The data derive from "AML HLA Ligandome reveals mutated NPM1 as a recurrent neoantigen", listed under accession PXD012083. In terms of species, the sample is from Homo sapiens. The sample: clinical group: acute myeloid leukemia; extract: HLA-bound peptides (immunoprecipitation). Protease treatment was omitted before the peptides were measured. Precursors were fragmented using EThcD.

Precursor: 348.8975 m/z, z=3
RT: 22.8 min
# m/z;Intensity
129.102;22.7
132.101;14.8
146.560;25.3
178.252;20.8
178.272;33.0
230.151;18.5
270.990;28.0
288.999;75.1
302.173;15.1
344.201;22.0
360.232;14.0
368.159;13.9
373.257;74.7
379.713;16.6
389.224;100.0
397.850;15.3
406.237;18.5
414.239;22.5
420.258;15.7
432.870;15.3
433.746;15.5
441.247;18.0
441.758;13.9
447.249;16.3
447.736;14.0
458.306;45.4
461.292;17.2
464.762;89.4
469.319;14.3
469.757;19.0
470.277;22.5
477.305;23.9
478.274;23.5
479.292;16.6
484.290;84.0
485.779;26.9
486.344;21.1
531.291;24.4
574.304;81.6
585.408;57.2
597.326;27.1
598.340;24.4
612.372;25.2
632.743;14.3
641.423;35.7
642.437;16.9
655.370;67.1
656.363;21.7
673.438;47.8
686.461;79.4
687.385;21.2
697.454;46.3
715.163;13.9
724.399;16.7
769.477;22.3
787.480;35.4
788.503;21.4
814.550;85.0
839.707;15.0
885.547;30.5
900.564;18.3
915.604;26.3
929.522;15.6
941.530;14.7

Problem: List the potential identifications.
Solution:
  KLNLVTKTK	0.99

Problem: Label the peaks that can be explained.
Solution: 129.102: y1-H2O, 230.151: y2-H2O, 360.232: z3, 373.257: c3, 458.306: c8(2+), 461.292: z4, 469.319: b4, 477.305: y4, 486.344: c4, 585.408: c5, 673.438: z6, 686.461: c6, 787.480: z7, 814.550: c7, 900.564: z8, 915.604: c8

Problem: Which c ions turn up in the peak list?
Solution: c3, c4, c5, c6, c7 and c8.